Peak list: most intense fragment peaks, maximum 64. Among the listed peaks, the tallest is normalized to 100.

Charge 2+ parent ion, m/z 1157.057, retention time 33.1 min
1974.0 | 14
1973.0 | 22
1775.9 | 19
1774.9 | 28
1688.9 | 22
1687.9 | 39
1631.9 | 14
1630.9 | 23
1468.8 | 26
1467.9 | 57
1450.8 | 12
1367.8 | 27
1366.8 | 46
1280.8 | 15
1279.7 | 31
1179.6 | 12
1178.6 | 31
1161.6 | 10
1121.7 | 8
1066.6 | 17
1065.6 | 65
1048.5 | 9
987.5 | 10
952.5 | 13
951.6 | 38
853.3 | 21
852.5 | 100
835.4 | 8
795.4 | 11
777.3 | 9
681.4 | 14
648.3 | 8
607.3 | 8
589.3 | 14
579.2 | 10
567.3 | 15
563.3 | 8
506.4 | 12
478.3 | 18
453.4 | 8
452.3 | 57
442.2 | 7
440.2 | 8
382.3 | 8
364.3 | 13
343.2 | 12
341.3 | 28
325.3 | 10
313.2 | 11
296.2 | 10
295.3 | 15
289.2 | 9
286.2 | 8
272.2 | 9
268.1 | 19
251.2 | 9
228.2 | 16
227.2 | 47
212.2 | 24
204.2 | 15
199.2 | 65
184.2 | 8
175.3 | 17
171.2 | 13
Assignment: LINPTSGYTSTLNVGNNDYNR, high, 99%
Modifications: none
Matched intensity: 77%
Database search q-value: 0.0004
Neutral mass: 2312.099 Da
Peptide ends: one end was not made by the enzyme
Stretches of unproven order: P4-T5
Matched peaks: y1 (175.3); a2 (199.2); b2 (227.2); y2-NH3 (272.2); y2 (289.2); a3 (313.2); b3 (341.3); y3 (452.3); y3 M+1 (453.4); y4 (567.3); y5 (681.4); y6 (795.4); y7-NH3 (835.4); y7 (852.5); y7 M+1 (853.3); y8 (951.6); y8 M+1 (952.5); y9-NH3 (1048.5); y9 (1065.6); y9 M+1 (1066.6); y10-NH3 (1161.6); y10 (1178.6); y10 M+1 (1179.6); y11 (1279.7); y11 M+1 (1280.8); y12 (1366.8); y12 M+1 (1367.8); y13-NH3 (1450.8); y13 (1467.9); y13 M+1 (1468.8); y14 (1630.9); y14 M+1 (1631.9); y15 (1687.9); y15 M+1 (1688.9); y16 (1774.9); y16 M+1 (1775.9); y18 (1973.0); y18 M+1 (1974.0)

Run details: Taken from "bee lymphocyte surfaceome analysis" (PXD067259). Sample organism: Apis mellifera. Sample details: material: hemocytes; extract: cell-surface tryptic shaving peptides. The protease used was trypsin. Recorded with HCD fragmentation (instrument: Orbitrap Exploris 240). Expect fragment mass errors of up to 0.5 m/z.